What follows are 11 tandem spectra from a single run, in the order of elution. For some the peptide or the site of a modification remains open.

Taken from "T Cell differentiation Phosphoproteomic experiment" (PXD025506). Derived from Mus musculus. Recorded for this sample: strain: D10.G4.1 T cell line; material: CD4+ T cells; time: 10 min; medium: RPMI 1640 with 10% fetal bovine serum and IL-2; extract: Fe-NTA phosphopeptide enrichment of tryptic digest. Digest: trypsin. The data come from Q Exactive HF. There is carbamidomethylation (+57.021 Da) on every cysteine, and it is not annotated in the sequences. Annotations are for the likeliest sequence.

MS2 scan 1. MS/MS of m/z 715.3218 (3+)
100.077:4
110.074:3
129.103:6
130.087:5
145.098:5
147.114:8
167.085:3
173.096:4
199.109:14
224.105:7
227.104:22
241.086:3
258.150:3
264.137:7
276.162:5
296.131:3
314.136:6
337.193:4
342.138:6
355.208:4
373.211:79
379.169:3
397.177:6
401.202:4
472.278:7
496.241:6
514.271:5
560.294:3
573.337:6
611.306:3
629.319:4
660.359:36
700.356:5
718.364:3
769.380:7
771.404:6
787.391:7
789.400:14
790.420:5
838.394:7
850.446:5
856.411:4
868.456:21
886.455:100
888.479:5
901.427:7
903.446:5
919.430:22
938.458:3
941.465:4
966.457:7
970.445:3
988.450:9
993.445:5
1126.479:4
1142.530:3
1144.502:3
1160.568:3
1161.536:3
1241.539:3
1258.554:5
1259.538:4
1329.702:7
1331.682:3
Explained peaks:
147.114 → y1 +K
373.211 → y3 +PE
472.278 → y4 +V
660.359 → y6 +ST
789.400 → y7 +E
886.455 → y8 +P
129.103 → y1-H2O
130.087 → y1-NH3
401.202 → b8-H3PO4++
145.098 → a2
199.109 → int. PE-CO
227.104 → int. PE
314.136 → int. PES
611.306 → int. PESTVP
110.074 → immonium H
What it could be:
1. ATS[Phospho]PPHLDGTSNPESTVPEK [65%]
2. ATSPPHLDGTS[Phospho]NPESTVPEK [15%]
3. ATSPPHLDGT[Phospho]SNPESTVPEK [10%]
4. other [10%]

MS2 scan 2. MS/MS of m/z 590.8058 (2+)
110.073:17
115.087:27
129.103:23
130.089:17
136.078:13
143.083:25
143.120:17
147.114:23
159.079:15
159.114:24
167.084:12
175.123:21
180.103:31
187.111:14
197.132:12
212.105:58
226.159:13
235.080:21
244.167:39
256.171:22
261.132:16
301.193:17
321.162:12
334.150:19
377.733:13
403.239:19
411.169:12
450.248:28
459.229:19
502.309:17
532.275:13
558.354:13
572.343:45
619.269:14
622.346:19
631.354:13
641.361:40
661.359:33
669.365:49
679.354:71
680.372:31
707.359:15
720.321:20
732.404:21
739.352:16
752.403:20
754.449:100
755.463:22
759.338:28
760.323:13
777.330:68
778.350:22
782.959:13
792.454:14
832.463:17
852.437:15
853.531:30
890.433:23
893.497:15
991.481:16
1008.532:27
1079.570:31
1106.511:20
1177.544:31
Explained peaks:
147.114 → y1 +K
739.352 → y6
852.437 → y7 +I
159.079 → b2 +AS
129.103 → y1-H2O
130.089 → y1-NH3
377.733 → y7-H3PO4++
853.531 → y8-H3PO4
212.105 → b3-H2O
What it could be:
1. ASAVIS[Phospho]PSQLK [99%]
Monoisotopic mass: 1179.5901 Da
Precursor mass error: +5.9 ppm
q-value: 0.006

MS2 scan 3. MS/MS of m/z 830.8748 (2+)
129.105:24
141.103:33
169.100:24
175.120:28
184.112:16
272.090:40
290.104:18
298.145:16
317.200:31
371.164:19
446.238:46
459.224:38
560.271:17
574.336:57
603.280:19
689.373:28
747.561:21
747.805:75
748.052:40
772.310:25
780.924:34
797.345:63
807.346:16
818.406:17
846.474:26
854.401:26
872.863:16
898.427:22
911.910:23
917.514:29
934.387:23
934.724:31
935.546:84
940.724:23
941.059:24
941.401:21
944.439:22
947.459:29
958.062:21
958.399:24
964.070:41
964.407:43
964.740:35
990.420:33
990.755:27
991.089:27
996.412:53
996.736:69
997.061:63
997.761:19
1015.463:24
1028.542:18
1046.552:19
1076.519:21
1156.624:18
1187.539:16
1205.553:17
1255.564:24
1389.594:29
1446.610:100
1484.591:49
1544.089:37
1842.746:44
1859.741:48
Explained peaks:
944.439 → y8
1015.463 → y9 +A
290.104 → b3 +DSS
846.474 → y8-H3PO4
1046.552 → y10-H3PO4
1255.564 → y11-NH3
272.090 → b3-H2O
What it could be:
1. DSSVQEATSTS[Phospho]DILK [35%]
2. DSSVQEATS[Phospho]TSDILK [25%]
3. DSSVQEAT[Phospho]STSDILK [15%]
4. DSSVQEATST[Phospho]SDILK [15%]

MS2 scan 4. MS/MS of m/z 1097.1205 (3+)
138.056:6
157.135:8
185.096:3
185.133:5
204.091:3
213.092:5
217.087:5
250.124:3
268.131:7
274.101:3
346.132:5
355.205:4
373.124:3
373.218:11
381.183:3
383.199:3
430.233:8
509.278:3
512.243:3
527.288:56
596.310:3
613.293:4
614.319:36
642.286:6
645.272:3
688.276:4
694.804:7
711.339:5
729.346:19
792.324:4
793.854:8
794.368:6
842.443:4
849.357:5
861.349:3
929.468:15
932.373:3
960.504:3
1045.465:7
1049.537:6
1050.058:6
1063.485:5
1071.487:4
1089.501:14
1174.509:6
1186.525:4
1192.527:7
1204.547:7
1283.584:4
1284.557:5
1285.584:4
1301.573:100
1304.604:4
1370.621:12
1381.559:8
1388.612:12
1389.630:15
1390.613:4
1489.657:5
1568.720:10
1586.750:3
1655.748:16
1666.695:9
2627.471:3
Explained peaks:
373.218 → y3 +PEK
430.233 → y4 +G
527.288 → y5 +P
614.319 → y6 +S
729.346 → y7 +D
842.443 → y8 +L
929.468 → y9 +S
1089.501 → y10 +C
1301.573 → y12 +PD
1388.612 → y13 +S
694.804 → y13++
1489.657 → y14 +T
793.854 → y15++ +P
185.133 → b2 +AL
1063.485 → b10
1192.527 → b11 +E
355.205 → y3-H2O
509.278 → y5-H2O
596.310 → y6-H2O
711.339 → y7-H2O
1071.487 → y10-H2O
1186.525 → y11-H2O
1283.584 → y12-H2O
1284.557 → y12-NH3
642.286 → y12-H2O++
1370.621 → y13-H2O
1568.720 → y15-H2O
1655.748 → y16-H3PO4
383.199 → b4-H2O
512.243 → b5-H2O
932.373 → b9-H2O
1045.465 → b10-H2O
1174.509 → b11-H2O
157.135 → a2
381.183 → int. PGPE
What it could be:
1. ALSEEM[Oxidation]GDTLEEGSAS[Phospho]PTSPDCSLDSPGPEK [80%]
2. ALSEEM[Oxidation]GDTLEEGS[Phospho]ASPTSPDCSLDSPGPEK [5%]

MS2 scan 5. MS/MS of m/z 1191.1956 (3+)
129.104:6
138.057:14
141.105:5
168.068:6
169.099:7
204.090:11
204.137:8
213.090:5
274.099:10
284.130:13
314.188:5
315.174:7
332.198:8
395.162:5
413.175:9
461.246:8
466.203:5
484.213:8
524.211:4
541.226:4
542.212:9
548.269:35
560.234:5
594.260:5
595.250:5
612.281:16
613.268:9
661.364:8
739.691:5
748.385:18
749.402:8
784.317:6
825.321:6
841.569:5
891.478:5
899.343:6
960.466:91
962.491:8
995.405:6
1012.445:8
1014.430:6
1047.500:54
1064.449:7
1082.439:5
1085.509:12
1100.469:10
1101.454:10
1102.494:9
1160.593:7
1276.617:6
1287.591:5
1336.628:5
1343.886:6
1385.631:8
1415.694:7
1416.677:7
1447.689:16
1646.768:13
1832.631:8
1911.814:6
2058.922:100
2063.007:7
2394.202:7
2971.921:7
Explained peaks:
204.137 → y2 +GK
332.198 → y3 +Q
461.246 → y4 +E
548.269 → y5 +S
661.364 → y6 +L
748.385 → y7 +S
960.466 → y9 +PD
1047.500 → y10 +S
1160.593 → y11 +L
1447.689 → y14 +GDD
1646.768 → y16 +AQ
2058.922 → y20
213.090 → b2 +DP
284.130 → b3 +A
1385.631 → b14
129.104 → y1-H2O
314.188 → y3-H2O
315.174 → y3-NH3
825.321 → b8-H2O
1415.694 → b15-H3PO4
141.105 → int. PA-CO
169.099 → int. PA
What it could be:
1. DPAPPS[Phospho]PTSTSPAVQPGEEAQGDDLSPDSLSEQGK [60%]
2. DPAPPSPTSTS[Phospho]PAVQPGEEAQGDDLSPDSLSEQGK [20%]
3. DPAPPSPTS[Phospho]TSPAVQPGEEAQGDDLSPDSLSEQGK [5%]
4. other [15%]

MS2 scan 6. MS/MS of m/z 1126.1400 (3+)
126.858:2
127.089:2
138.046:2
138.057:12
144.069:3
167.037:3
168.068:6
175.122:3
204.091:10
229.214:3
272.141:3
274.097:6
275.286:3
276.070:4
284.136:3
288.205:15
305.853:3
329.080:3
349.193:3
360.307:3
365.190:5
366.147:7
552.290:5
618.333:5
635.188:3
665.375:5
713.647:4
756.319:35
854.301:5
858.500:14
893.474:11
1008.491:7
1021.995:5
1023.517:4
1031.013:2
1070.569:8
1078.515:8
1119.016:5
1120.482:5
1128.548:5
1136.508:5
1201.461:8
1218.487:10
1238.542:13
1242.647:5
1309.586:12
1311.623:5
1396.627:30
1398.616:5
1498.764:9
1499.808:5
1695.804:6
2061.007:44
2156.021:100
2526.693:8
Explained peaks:
175.122 → y1 +R
288.205 → y2 +L
618.333 → y5 +NTD
1008.491 → y8 +DFQ
1238.542 → y10 +DD
1309.586 → y11 +A
1396.627 → y12 +S
276.070 → b2 +CD
854.301 → b7
365.190 → y6-NH3++
1021.995 → y19-H2O++
756.319 → b7-H3PO4
1218.487 → b11-H3PO4
1120.482 → p-NH3+++
What it could be:
1. CDGS[Phospho]PRTPPST[Phospho]PPATANLSADDDFQNTDLR [30%]
2. CDGS[Phospho]PRTPPS[Phospho]TPPATANLSADDDFQNTDLR [10%]
3. CDGSPRT[Phospho]PPST[Phospho]PPATANLSADDDFQNTDLR [5%]
4. CDGS[Phospho]PRTPPSTPPAT[Phospho]ANLSADDDFQNTDLR [5%]
5. other [50%]

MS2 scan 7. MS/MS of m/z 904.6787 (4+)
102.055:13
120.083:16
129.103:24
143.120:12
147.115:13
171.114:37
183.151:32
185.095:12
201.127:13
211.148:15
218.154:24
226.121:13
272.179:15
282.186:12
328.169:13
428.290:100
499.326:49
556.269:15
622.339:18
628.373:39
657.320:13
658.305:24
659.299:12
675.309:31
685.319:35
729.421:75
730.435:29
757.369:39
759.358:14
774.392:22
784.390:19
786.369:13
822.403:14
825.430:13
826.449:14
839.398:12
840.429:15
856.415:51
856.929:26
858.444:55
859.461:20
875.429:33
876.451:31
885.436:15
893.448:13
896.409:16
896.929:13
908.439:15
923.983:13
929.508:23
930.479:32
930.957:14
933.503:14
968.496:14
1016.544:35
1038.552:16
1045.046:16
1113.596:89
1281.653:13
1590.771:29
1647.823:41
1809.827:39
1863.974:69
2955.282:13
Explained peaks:
147.115 → y1 +K
218.154 → y2 +A
428.290 → y4 +PL
499.326 → y5 +A
628.373 → y6 +E
729.421 → y7 +T
858.444 → y8 +E
929.508 → y9 +A
1016.544 → y10 +S
1113.596 → y11 +P
1590.771 → y15
171.114 → b2 +VA
675.309 → b6
774.392 → b7 +V
875.429 → b8 +T
129.103 → y1-H2O
201.127 → y2-NH3
930.479 → y18-H3PO4++
757.369 → b7-NH3
143.120 → a2
185.095 → int. SP
282.186 → int. APL
556.269 → int. PLSEE
102.055 → immonium E
120.083 → immonium F
What it could be:
1. VAEFNNVTPLSEEEVTS[Phospho]VKDM[Oxidation]SPSAETEAPLAK [30%]
2. VAEFNNVTPLSEEEVT[Phospho]SVKDM[Oxidation]SPSAETEAPLAK [30%]
3. VAEFNNVTPLSEEEVTSVKDM[Oxidation]S[Phospho]PSAETEAPLAK [15%]
4. VAEFNNVTPLS[Phospho]EEEVTSVKDM[Oxidation]SPSAETEAPLAK [15%]

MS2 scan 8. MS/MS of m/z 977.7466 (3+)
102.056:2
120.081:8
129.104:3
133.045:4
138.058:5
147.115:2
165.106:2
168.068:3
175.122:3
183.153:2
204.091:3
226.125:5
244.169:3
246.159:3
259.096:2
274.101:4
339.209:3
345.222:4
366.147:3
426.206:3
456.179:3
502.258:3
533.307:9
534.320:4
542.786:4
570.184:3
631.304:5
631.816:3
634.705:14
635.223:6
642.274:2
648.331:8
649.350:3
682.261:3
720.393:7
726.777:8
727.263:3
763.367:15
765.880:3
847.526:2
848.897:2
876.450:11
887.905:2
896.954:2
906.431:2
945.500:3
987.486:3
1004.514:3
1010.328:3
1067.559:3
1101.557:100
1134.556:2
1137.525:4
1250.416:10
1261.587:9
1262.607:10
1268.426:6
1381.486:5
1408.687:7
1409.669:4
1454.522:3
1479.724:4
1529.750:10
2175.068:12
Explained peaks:
175.122 → y1 +R
246.159 → y2 +A
345.222 → y3 +V
533.307 → y5 +ST
648.331 → y6 +D
763.367 → y7 +D
876.450 → y8 +L
1004.514 → y9 +Q
1101.557 → y10 +P
1261.587 → y11 +C
631.304 → y11++
1408.687 → y12 +F
1479.724 → y13 +A
896.954 → y16++ +ELA
1010.328 → b9
570.184 → b10++ +E
1268.426 → b11 +E
634.705 → b11++
1381.486 → b12 +L
726.777 → b13++ +A
987.486 → y9-NH3
1250.416 → b11-H2O
259.096 → int. EE
102.056 → immonium E
120.081 → immonium F
133.045 → immonium C(cam)
What it could be:
1. ATDSHS[Phospho]DSEEELAAFCPQLDDSTVAR [40%]
2. ATDS[Phospho]HSDSEEELAAFCPQLDDSTVAR [30%]
3. ATDSHSDS[Phospho]EEELAAFCPQLDDSTVAR [15%]
4. AT[Phospho]DSHSDSEEELAAFCPQLDDSTVAR [15%]

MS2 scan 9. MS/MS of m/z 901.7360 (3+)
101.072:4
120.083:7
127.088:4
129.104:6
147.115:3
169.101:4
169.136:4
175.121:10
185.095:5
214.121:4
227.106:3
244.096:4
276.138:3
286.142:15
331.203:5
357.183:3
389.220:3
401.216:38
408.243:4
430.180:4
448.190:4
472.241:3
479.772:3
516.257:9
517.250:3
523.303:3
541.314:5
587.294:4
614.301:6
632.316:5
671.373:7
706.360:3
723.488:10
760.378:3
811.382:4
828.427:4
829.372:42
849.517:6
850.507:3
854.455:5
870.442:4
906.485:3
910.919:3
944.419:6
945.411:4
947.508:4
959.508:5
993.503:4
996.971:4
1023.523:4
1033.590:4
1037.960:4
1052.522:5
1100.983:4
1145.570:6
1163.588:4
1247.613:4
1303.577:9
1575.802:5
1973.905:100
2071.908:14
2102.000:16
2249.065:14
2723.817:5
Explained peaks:
175.121 → y1 +R
401.216 → y3 +PE
516.257 → y4 +D
829.372 → y7 +PTD
944.419 → y8 +D
1303.577 → y11 +PFD
2071.908 → y18
286.142 → b3 +GDL
357.183 → b4 +A
632.316 → b7 +FGA
811.382 → y7-H2O
1973.905 → y18-H3PO4
2102.000 → y20-H3PO4
2249.065 → y21-H3PO4
614.301 → b7-H2O
169.101 → int. AP
227.106 → int. PE
276.138 → int. AFG
389.220 → int. LAFG
408.243 → int. PGPR
120.083 → immonium F
What it could be:
1. GDLAFGAPGPRPPS[Phospho]PFDDPTDDPER [90%]
Monoisotopic mass: 2702.1650 Da
Precursor mass error: +7.8 ppm
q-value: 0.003

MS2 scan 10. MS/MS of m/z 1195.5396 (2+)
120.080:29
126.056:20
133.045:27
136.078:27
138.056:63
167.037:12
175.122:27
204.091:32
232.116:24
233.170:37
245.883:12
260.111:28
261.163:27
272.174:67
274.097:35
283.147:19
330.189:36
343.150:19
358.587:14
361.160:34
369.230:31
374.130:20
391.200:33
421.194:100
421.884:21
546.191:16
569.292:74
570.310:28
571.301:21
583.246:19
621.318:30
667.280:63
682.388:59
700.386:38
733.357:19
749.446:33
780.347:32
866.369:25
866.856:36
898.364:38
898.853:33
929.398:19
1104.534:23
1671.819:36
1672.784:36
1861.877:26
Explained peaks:
175.122 → y1 +R
272.174 → y2 +P
667.280 → y5 +PMS[Phospho]
780.347 → y6 +L
261.163 → b2 +FI
421.194 → b3 +C
621.318 → b5 +VT
569.292 → y5-H3PO4
682.388 → y6-H3PO4
1671.819 → y15-H3PO4
233.170 → a2
361.160 → int. CVT
120.080 → immonium F
133.045 → immonium C(cam)
What it could be:
1. FICVTPTTCSNTIDLPMS[Phospho]PR [90%]
Monoisotopic mass: 2389.0517 Da
Precursor mass error: +5.4 ppm

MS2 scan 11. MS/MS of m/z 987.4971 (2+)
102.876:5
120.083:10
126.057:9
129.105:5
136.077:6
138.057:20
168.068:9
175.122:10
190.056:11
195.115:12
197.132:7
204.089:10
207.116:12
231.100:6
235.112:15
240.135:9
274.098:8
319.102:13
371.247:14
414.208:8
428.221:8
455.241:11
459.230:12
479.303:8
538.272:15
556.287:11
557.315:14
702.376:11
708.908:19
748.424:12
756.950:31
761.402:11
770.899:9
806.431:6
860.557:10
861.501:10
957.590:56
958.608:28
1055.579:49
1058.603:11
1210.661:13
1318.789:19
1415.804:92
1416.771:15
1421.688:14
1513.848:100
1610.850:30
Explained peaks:
175.122 → y1 +R
371.247 → y3 +PV
1055.579 → y9
1610.850 → y14
235.112 → b2 +SF
860.557 → y8-H3PO4
957.590 → y9-H3PO4
479.303 → y9-H3PO4++
756.950 → y14-H3PO4++
207.116 → a2
459.230 → int. PPYT
556.287 → int. PPPYT
120.083 → immonium F
136.077 → immonium Y
What it could be:
1. SFEPPPYTPPPILS[Phospho]PVR [90%]
Monoisotopic mass: 1972.9700 Da
Precursor mass error: +4.9 ppm
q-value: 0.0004